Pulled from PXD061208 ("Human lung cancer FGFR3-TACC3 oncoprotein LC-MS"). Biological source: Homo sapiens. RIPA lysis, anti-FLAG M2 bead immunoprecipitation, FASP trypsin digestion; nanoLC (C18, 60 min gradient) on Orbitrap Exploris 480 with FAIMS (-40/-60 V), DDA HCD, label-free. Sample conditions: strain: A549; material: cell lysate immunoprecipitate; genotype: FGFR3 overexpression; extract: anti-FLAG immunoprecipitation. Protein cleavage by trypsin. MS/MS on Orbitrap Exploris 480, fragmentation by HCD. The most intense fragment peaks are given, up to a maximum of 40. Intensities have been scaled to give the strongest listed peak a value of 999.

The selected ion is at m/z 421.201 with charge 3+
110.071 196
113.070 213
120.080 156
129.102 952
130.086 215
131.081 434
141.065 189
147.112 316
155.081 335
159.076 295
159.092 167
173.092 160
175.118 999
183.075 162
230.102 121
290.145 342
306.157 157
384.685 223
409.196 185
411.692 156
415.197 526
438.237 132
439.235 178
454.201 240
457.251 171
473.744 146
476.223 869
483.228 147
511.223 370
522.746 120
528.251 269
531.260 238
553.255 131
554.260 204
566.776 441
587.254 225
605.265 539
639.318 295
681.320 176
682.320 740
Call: EADRGKEWDR (prob. 99%)
Formula: C52H80N18O19 | Intensity explained: 52% | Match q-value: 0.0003 | Protein: Death-inducer obliterator 1 (DIDO1, Q9BTC0) | Location: 2162-2171 | Protein's organism: Homo sapiens | Measured neutral mass: 1260.581 Da
Peak identities: 175.12 is y1 | 476.22 is y3 | 605.27 is y4 | 415.20 is prec-18^3 | 566.78 is y9^2 | 511.22 is b5-18 | 290.15 is y2 | 639.32 is b6-18 | 454.20 is b4-18 | 531.26 is y8^2 | 587.25 is y4-18 | 384.69 is b7-18^2 | 457.25 is DRGK internal | 159.09 is Imm-W | 183.08 is b2-18 | 173.09 is a2 | 473.74 is y7^2 | 230.10 is y3-17^2 | 522.75 is y8-17^2